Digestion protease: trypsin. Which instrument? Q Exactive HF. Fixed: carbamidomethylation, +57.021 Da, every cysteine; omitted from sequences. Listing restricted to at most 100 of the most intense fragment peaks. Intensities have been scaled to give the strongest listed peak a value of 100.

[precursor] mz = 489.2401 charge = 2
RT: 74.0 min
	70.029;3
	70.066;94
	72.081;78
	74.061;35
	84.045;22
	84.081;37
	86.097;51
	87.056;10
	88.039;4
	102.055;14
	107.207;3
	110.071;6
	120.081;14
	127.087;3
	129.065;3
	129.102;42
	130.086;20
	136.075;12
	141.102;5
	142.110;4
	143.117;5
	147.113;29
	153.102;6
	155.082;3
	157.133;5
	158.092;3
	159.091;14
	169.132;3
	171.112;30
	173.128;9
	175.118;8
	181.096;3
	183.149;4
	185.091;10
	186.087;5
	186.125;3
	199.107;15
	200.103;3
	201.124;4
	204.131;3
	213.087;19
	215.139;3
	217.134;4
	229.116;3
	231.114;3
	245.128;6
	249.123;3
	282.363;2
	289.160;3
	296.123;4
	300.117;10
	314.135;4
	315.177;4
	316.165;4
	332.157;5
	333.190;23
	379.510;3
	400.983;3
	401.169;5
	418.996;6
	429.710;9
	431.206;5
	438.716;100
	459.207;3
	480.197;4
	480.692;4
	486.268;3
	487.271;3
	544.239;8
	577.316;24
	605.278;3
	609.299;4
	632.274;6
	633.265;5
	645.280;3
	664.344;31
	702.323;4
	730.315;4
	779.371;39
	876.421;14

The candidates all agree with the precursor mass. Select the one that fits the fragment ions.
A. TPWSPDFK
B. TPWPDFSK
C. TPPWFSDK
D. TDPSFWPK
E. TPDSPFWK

TPDSPFWK, labeled E.

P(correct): 0.99
Peak annotations: 70.07: imm(P), 74.06: a1, 84.08: imm(K-NH3), 88.04: imm(D), 120.08: imm(F), 129.10: y1-H2O, 130.09: y1-NH3, 147.11: y1, 159.09: imm(W), 171.11: a2, 181.10: b2-H2O, 185.09: internal-SP, 199.11: b2, 213.09: internal-PD, 217.13: internal-PF-CO, 245.13: internal-PF, 289.16: y4(2+), 296.12: b3-H2O, 300.12: internal-PDS, 314.14: b3, 316.17: y2-NH3, 332.16: internal-SPF, 333.19: y2, 401.17: b4, 429.71: y7-H2O(2+), 431.21: internal-PFW, 438.72: y7(2+), 544.24: internal-PDSPF, 577.32: y4, 645.28: b6, 664.34: y5, 730.32: internal-PDSPFW, 779.37: y6, 876.42: y7